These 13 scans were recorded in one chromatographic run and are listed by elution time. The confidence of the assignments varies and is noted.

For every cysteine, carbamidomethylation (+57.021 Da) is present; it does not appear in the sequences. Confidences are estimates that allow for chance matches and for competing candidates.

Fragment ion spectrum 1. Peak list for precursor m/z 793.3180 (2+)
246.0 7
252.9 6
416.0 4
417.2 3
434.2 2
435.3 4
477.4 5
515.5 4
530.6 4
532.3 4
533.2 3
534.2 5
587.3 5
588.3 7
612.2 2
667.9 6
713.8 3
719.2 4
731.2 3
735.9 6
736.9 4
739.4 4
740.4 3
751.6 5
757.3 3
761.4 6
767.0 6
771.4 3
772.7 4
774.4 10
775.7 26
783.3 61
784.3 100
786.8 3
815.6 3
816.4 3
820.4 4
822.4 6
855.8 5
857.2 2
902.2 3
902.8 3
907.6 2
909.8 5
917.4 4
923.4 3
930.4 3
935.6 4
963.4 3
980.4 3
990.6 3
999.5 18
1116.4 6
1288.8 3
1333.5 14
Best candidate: DHYGNPSSMYGMAR (good, 90%)
Theoretical neutral mass: 1584.6449 Da; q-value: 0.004; Source protein: Cysteine desulfurase (dsmv_0407, S7TP40)
Ion assignments: 784.3 = precursor-H2O++, 999.5 = y9, 1333.5 = y12, 246.0 = y2, 252.9 = b2, 735.9 = y13++, 416.0 = b3, 902.2 = y8, 434.2 = y4

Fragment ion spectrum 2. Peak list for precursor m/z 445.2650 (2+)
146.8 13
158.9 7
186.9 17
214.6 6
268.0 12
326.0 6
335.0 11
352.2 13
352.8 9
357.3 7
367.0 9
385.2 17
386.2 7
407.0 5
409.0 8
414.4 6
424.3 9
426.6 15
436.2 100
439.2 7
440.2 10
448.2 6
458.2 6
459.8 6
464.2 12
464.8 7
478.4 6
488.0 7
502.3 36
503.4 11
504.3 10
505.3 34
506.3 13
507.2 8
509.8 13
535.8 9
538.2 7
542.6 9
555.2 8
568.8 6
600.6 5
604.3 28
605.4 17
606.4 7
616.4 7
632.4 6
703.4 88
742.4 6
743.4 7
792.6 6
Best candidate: VSVVGIGMK (good, 90%)
Theoretical neutral mass: 888.5103 Da; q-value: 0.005; Source protein: Aspartokinase (dsmv_0208, S7V2F3)
Ion assignments: 436.2 = precursor-H2O++, 703.4 = y7, 505.3 = y5, 604.3 = y6, 186.9 = b2, 385.2 = b4, 146.8 = y1, 352.2 = y7++, 506.3 = y5 M+1, 268.0 = b3-H2O, 335.0 = y3, 367.0 = b4-H2O, 424.3 = b5-H2O, 555.2 = b6, 158.9 = a2, 743.4 = b8, 448.2 = y4

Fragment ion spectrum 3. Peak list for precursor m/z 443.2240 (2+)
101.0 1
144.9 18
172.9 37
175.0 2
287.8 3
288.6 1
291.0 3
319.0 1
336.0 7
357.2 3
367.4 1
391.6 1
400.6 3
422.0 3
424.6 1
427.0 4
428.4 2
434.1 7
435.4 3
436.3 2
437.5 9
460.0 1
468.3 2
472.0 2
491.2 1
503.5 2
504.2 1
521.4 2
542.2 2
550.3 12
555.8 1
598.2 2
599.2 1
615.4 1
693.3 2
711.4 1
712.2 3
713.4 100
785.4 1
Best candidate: TAYDFIR (good, 85%)
Theoretical neutral mass: 884.4392 Da; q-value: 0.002; Source protein: Small ribosomal subunit protein uS2 (rpsB, S7TWG9)
Ion assignments: 713.4 = y5, 172.9 = b2, 144.9 = a2, 550.3 = y4, 336.0 = b3, 435.4 = y3, 357.2 = y5++, 598.2 = b5, 175.0 = y1

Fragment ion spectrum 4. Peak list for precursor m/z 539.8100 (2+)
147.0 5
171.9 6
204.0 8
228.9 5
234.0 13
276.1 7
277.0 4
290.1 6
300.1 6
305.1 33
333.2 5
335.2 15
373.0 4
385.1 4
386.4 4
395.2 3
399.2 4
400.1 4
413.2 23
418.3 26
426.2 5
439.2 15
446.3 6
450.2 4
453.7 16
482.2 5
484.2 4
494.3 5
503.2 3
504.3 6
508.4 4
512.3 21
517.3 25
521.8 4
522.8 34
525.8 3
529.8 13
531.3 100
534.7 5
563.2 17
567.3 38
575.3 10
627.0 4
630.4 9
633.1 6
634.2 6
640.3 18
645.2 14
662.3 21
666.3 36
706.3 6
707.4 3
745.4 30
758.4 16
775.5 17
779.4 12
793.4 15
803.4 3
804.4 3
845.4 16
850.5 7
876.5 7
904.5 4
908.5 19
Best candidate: LDALVQYTR (firm, 98%)
Theoretical neutral mass: 1077.5819 Da; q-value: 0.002; Source protein: Anthranilate phosphoribosyltransferase (trpD, S7TBM8)
Ion assignments: 567.3 = y4, 666.3 = y5, 413.2 = b4, 512.3 = b5, 640.3 = b6, 775.5 = a7, 439.2 = y3, 779.4 = y6, 276.1 = y2, 850.5 = y7, 300.1 = b3, 494.3 = b5-H2O, 904.5 = b8, 395.2 = b4-H2O, 803.4 = b7

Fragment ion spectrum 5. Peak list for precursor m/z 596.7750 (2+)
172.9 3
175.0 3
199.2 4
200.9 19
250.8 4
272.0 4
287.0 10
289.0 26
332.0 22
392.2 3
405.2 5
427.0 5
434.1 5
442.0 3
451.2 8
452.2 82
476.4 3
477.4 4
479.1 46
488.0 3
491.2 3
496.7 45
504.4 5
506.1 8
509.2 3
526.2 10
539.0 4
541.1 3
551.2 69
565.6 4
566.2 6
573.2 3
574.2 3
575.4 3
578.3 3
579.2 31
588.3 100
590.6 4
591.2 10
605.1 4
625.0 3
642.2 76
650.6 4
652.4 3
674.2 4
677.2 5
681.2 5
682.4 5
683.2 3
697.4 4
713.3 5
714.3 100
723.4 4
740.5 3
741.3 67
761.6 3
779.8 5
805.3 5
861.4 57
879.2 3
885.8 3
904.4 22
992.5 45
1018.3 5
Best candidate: AEMFYVYNR (firm, 98%)
Theoretical neutral mass: 1191.5383 Da; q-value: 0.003; Source protein: Small ribosomal subunit protein uS2 (rpsB, S7TWG9)
Ion assignments: 714.3 = y5, 452.2 = y3, 642.2 = b5, 551.2 = y4, 741.3 = b6, 861.4 = y6, 479.1 = b4, 992.5 = y7, 496.7 = y7++, 289.0 = y2, 332.0 = b3, 904.4 = b7, 200.9 = b2, 451.2 = a4, 713.3 = a6, 1018.3 = b8, 434.1 = y3-H2O, 175.0 = y1

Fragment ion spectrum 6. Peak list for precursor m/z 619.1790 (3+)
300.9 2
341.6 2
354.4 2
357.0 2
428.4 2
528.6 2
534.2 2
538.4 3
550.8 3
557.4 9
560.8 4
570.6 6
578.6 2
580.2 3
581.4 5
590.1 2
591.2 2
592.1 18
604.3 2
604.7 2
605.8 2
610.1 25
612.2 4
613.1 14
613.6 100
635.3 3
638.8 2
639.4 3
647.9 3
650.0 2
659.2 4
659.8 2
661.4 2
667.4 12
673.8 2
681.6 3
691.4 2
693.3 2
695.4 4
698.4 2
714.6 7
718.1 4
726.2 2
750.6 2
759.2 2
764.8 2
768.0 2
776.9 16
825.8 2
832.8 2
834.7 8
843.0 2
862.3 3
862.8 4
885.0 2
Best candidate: unknown

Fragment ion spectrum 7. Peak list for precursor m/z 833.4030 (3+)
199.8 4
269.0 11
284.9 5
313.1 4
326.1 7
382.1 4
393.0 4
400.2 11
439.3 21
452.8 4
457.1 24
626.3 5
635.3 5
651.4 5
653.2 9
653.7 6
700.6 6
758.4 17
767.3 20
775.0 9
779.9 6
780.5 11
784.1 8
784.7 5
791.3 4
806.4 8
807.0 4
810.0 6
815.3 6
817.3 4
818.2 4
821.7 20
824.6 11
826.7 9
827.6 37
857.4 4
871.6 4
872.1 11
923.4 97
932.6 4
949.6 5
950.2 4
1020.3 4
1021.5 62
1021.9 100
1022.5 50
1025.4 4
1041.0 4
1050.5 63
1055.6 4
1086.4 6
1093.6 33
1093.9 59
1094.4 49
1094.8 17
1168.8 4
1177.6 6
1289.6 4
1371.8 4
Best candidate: AGALSGPVPDCAAWSAADKQAVIDK (good, 90%)
Theoretical neutral mass: 2497.2271 Da; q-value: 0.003; Source protein: Hydroxylamine reductase (hcp, S7V4U5)
Ion assignments: 1021.9 = y19++, 923.4 = y17++, 1050.5 = y20++, 1093.9 = y21++, 827.6 = precursor-H2O+++, 457.1 = b6, 767.3 = y22+++, 400.2 = b5, 653.2 = b8, 635.3 = b8-H2O, 313.1 = b4, 1025.4 = b11, 817.3 = y15++, 1041.0 = y20-H2O++, 382.1 = b5-H2O

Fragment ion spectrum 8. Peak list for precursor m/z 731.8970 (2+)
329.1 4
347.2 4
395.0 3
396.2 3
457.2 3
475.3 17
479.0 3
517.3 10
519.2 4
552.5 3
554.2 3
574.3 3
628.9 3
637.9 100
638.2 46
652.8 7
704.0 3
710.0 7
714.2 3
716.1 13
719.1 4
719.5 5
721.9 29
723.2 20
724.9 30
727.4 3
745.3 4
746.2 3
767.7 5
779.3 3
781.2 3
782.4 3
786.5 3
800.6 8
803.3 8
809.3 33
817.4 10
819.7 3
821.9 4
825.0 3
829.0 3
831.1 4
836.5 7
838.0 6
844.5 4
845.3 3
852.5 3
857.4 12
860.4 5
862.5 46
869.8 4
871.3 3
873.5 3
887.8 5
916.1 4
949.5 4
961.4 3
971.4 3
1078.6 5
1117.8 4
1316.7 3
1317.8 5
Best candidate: STPVELDFVQVTK (firm, 99%)
Theoretical neutral mass: 1461.7715 Da; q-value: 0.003; Source protein: Transcription termination/antitermination protein NusG (nusG, S7T7J9)
Ion assignments: 637.9 = y11++, 723.2 = precursor-H2O++, 475.3 = y4, 836.5 = y7, 1078.6 = y9, 347.2 = y3, 949.5 = y8, 329.1 = y3-H2O, 457.2 = y4-H2O, 574.3 = y5, 1316.7 = b12

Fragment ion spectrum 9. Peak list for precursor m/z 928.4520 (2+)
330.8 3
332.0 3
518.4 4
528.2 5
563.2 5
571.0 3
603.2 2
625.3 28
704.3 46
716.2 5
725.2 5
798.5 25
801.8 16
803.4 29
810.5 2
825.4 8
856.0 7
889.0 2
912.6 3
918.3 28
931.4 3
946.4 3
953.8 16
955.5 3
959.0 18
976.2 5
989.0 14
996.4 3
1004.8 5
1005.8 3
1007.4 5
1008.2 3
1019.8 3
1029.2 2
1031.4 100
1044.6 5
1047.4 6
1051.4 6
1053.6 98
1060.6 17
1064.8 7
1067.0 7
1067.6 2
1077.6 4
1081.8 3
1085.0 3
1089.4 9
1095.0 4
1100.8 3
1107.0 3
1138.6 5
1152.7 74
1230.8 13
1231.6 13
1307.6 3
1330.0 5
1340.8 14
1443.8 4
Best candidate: GVEPEITVEVVPEEQSD (fair, 65%)
Ion assignments: 1031.4 = y9, 1053.6 = b10, 1152.7 = b11, 704.3 = y6, 803.4 = y7, 625.3 = b6, 1231.6 = y11, 825.4 = b8

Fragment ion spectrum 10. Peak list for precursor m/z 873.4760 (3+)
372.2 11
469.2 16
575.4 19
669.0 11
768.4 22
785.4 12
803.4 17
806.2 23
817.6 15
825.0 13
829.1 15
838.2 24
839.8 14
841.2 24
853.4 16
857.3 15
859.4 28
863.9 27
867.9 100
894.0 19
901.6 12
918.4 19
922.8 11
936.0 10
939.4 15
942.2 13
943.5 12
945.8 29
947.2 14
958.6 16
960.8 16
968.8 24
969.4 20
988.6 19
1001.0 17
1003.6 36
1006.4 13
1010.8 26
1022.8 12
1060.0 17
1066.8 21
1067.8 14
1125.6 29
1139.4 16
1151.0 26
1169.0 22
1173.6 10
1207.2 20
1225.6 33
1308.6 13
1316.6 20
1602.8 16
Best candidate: unknown

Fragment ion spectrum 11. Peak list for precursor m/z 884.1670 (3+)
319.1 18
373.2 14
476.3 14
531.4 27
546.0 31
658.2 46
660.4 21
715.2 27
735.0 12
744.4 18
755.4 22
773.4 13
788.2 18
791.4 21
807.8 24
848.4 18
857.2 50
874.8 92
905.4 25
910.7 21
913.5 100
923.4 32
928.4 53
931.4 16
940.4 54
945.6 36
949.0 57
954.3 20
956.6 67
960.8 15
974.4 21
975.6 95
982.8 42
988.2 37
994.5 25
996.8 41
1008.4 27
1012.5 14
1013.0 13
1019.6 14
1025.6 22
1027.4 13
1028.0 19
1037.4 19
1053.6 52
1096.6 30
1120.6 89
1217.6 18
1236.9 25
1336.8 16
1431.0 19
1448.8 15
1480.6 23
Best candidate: no reliable match

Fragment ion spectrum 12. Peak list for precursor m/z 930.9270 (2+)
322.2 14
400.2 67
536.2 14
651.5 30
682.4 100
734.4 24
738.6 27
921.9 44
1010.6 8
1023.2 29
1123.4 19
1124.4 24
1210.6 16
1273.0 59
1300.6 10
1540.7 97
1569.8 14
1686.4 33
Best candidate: TDMITMMDALSDDVFR (good, 85%)
Theoretical neutral mass: 1859.8104 Da; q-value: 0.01; Source protein: 5-formyltetrahydrofolate cyclo-ligase (dsmv_0344, S7UXI6)
Ion assignments: 921.9 = precursor-H2O++, 1686.4 = b15, 651.5 = y5, 738.6 = y6, 1123.4 = b10, 1210.6 = b11, 536.2 = y4, 322.2 = y2, 1010.6 = b9

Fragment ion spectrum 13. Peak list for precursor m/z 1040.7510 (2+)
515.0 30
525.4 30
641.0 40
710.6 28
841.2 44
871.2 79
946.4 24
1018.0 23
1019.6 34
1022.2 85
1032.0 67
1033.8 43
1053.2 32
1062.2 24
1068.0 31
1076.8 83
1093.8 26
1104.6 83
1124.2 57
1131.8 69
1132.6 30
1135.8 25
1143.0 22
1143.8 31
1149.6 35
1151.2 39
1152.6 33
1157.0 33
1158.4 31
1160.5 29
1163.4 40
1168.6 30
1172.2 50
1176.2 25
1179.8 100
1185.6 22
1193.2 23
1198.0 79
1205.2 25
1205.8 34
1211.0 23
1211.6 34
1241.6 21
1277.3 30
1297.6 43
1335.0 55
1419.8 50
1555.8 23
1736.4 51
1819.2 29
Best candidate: no confident match

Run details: Organism of origin: Desulfococcus multivorans DSM 2059. Proteogenomic study of how Desulfobacteraceae sulfate-reducing bacteria achieve nutritional versatility. Desulfococcus multivorans 1be1 was grown on many single substrates (17 conditions), and whole-cell soluble proteomes from three biological replicates per substrate were profiled by shotgun LC-MS/MS to find substrate-specific and constitutive proteins. Cell pellets lysed in urea/thiourea buffer, reduced (DTT), alkylated (iodoacetamide), trypsin in-solution digest; nanoLC trap-column with 25 cm C18, 240-min gradient; captive spray ESI, amaZon speed ETD ion trap, positive mode, top-20 MS/MS. Sample details: strain: 1be1 (DSM 2059); material: cells; extract: whole-cell lysate, tryptic digest (soluble proteins, shotgun). Peptides were produced with trypsin as the protease. The spectra were recorded on Bruker Daltonics amaZon series. Low-resolution MS/MS; allow 0.5 m/z on fragment masses.